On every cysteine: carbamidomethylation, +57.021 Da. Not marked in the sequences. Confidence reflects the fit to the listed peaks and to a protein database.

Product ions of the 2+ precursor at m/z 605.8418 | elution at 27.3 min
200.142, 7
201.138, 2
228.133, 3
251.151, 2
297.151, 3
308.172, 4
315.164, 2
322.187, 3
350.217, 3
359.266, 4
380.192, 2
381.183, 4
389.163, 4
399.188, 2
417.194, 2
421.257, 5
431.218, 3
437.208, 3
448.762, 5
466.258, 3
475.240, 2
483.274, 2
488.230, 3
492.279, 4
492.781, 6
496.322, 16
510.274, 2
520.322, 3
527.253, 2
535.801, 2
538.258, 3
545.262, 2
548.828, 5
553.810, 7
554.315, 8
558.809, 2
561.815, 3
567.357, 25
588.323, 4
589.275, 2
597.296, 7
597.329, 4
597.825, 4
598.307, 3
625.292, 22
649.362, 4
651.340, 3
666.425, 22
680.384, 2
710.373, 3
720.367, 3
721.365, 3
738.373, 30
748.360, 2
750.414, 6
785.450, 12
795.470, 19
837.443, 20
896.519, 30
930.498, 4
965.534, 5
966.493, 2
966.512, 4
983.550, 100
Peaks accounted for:
a2+ 200.142
b2+ 228.133
internal HL 251.151
b3-H2O+ 297.151
internal VAH 308.172
b3+ 315.164
internal AHL 322.187
internal HLV 350.217
y3+ 359.266
b4-NH3+ 399.188
internal STEV 417.194
internal VAHL 421.257
y8++ 448.762
y9-H2O++ 483.274
y9++ 492.279
y4+ 496.322
b5-H2O+ 527.253
b5+ 545.262
y10++ 548.828
y5+ 567.357
precursor-NH3++ 597.329
y6+ 666.425
y7+ 795.470
y8+ 896.519
y9-H2O+ 965.534
y9-NH3+ 966.512
y9+ 983.550
Peptide: NISTEVAHLVK [0.70] / NLSTEVAHLVK [0.25]
Precursor neutral mass: 1209.669 Da

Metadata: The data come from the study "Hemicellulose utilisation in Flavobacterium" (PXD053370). The specimen is from Flavobacterium sp. F52. Sample details: strain: DSM2064 (UW101); material: whole cells; medium: minimal A medium with xyloglucan. The peptides result from digestion with trypsin. The instrument used was Orbitrap Fusion.